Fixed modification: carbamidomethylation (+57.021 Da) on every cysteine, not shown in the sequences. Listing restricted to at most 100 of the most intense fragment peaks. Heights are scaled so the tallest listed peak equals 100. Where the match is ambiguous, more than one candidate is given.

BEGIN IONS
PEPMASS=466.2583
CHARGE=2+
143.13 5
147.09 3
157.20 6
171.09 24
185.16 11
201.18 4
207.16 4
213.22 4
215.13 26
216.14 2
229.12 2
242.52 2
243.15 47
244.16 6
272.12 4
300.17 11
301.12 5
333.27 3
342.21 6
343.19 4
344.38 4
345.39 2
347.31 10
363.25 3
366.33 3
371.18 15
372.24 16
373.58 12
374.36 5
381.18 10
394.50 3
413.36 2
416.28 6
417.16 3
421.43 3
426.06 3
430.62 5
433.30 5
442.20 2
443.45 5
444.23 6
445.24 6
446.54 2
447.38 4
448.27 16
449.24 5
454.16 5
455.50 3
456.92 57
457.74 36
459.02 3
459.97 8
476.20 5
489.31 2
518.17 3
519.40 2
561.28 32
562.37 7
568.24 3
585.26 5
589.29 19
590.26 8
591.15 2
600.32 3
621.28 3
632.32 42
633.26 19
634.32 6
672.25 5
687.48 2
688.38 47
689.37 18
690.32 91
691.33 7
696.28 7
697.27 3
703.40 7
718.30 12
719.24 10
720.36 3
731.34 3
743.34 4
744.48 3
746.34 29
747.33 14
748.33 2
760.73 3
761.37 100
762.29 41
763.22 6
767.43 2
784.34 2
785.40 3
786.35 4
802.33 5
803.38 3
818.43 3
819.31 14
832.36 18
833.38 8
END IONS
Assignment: VAEAVDSIK
Certainty: near certain, 99%
Modified residues: none
Elemental formula: C40H70N10O15
Calculated mass: 930.5022 Da
Backbone bonds with an ion: 7 of 8
Source protein: E1 ubiquitin-activating enzyme (KP509_01G093700, A0A8T2VIT2)
Taxon: Ceratopteris richardii
Observed mass: 930.502 Da
Residues the ladder does not order: V5-D6
Peak identities: y7 761.37, parent-H2O++ 456.92, y2-NH3 243.15, y6 632.32, y7 M+1 762.29, y5 561.28, b2 171.09, y6 M+1 633.26, y8 832.36, y7-H2O++ 372.24, b4 371.18, b3 300.17, y7++ 381.18, y3 347.31, y8 M+1 833.38, y5 M+1 562.37, y4-NH3 445.24, y4-H2O 444.23, b7 672.25, a2 143.13, b6 585.26, y7-H2O 743.34, b8 785.40, y1 147.09, b8-H2O 767.43

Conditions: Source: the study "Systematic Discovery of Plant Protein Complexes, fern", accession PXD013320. Organism(s): Ceratopteris richardii. Digested with trypsin. Acquisition was done on Orbitrap Fusion. Expect fragment mass errors of up to 0.5 m/z.